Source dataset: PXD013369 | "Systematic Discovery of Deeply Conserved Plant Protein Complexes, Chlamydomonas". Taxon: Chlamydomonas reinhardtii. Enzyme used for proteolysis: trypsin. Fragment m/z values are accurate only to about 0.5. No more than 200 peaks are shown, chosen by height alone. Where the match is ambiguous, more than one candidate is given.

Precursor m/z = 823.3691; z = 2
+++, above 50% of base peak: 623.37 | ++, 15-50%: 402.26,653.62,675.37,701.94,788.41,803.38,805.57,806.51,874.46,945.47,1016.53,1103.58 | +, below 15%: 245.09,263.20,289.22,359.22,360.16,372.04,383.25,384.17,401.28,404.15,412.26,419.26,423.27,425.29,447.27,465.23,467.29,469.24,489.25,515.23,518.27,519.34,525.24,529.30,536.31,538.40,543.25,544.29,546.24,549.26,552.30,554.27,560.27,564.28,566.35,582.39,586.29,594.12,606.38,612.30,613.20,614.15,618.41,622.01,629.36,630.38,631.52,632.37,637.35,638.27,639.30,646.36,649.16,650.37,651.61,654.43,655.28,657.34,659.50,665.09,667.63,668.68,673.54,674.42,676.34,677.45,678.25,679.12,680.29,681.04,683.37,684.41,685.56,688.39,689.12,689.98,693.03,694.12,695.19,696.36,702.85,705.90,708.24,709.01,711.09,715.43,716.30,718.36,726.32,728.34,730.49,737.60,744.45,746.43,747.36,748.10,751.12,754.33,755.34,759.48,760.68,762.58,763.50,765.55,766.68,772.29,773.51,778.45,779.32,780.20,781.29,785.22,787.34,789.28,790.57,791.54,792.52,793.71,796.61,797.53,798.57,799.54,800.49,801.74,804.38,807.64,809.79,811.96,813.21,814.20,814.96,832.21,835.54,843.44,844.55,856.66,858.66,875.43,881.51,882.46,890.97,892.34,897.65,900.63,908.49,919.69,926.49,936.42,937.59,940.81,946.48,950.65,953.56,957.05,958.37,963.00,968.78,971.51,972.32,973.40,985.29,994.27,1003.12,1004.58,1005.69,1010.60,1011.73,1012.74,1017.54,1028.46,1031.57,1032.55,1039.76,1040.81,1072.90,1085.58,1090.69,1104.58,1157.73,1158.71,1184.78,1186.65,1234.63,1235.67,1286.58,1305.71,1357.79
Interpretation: WGPAMSAAAGAGEEAGGR
Conf.: very high
Modified residues: none
Backbone bonds with an ion: 13 of 17
Source protein: Pinin/SDK/MemA protein domain-containing protein (CHLRE_09g387300v5, A0A2K3DDS0)
Position in protein: 201-218
Measured neutral mass: 1644.724 Da
Order not fixed by the main ion series: W1-G2, A15-R18
Peak assignments: 489.25 is y5; 618.41 is y6; 675.37 is y7; 746.43 is y8; 803.38 is y9; 402.26 is y9(2+); 874.46 is y10; 945.47 is y11; 1016.53 is y12; 1103.58 is y13; 1234.63 is y14; 1305.71 is y15; 653.62 is y15(2+); 701.94 is y16(2+); 412.26 is b4; 543.25 is b5; 630.38 is b6; 772.29 is b8; 843.44 is b9; 971.51 is b11; 1028.46 is b12; 1286.58 is b14; 657.34 is y7-H2O; 728.34 is y8-H2O; 1085.58 is y13-H2O; 612.30 is b6-H2O; 683.37 is b7-H2O; 882.46 is b10-H2O; 953.56 is b11-H2O; 1010.60 is b12-H2O; 744.45 is a8; 814.20 is parent-H2O(2+); 544.29 is b5 iso1; 613.20 is b6-H2O iso1; 676.34 is y7 iso1; 747.36 is y8 iso1; 804.38 is y9 iso1; 844.55 is b9 iso1; 875.43 is y10 iso1; 946.48 is y11 iso1; 972.32 is b11 iso1; 1011.73 is b12-H2O iso1; 1017.54 is y12 iso1; 1104.58 is y13 iso1; 1235.67 is y14 iso1